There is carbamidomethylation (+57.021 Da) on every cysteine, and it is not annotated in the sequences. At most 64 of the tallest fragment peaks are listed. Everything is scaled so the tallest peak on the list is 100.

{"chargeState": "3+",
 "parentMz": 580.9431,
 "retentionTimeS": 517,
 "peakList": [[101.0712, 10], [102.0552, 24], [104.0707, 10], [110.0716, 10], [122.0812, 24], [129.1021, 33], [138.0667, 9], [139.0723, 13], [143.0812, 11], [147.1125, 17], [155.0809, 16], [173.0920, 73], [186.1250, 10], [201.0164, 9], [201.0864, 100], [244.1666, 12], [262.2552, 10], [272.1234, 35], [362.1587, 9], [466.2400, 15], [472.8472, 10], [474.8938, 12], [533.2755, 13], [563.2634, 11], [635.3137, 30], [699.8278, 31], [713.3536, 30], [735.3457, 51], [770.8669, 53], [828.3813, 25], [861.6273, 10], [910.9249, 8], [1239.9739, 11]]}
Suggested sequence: AEAAEGGAAGKDPSSHASK (probable, 90%)
Formula: C70H113N23O29 | Monoisotopic mass: 1739.8075 Da | Precursor error: +0.0 ppm | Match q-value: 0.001
Assignments:
- b2, 201.0864
- a2, 173.0920
- y17^2+, 770.8669
- y16^2+, 735.3457
- b3, 272.1234
- y1-H2O, 129.1021
- y15^2+, 699.8278
- y14^2+, 635.3137
- y7, 713.3536
- y8, 828.3813
- immonium E, 102.0552
- y1, 147.1125
- b13^2+, 563.2634
- internal AA, 143.0812
- internal GK, 186.1250
- immonium H, 110.0716

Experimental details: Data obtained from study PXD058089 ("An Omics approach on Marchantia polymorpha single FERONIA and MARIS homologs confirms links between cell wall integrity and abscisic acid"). Species: Marchantia polymorpha. Conditions of this sample: run type: fraction series; material: thallus with rhizoids; pooled conditions: Tak-1, Tak-2, Mpfer-1, Mpmri-1; extract: strong cation exchange fractionation; fraction: SCX fraction 6. The protein sample was treated with trypsin for digestion. Data were collected with HCD fragmentation on Q Exactive Plus.